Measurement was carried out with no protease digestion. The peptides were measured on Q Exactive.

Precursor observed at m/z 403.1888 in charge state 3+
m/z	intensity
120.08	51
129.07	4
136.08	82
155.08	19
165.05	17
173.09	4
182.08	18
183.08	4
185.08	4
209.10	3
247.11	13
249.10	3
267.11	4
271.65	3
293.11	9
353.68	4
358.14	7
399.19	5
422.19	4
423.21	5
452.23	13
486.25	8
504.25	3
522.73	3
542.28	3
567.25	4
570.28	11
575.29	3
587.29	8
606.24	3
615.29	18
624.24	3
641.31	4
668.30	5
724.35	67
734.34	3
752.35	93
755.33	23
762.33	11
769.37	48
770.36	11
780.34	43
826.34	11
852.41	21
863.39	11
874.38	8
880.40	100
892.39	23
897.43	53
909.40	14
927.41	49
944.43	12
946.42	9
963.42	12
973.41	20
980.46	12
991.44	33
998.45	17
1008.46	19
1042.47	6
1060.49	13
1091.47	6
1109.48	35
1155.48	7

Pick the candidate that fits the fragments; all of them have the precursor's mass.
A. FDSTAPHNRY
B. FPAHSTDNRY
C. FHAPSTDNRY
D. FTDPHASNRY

Answer: B (FPAHSTDNRY). Matching the b and y ions to the spectrum gives 3 for A, 9 for B, 7 for C and 3 for D.

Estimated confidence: 99%
Peak labels: 136.08 -> imm Y; 182.08 -> y1; 452.23 -> y3; 567.25 -> y4; 641.31 -> b6; 668.30 -> y5; 755.33 -> y6; 874.38 -> y7-H2O; 892.39 -> y7; 963.42 -> y8; 1008.46 -> b9-H2O; 1042.47 -> y9-H2O; 1060.49 -> y9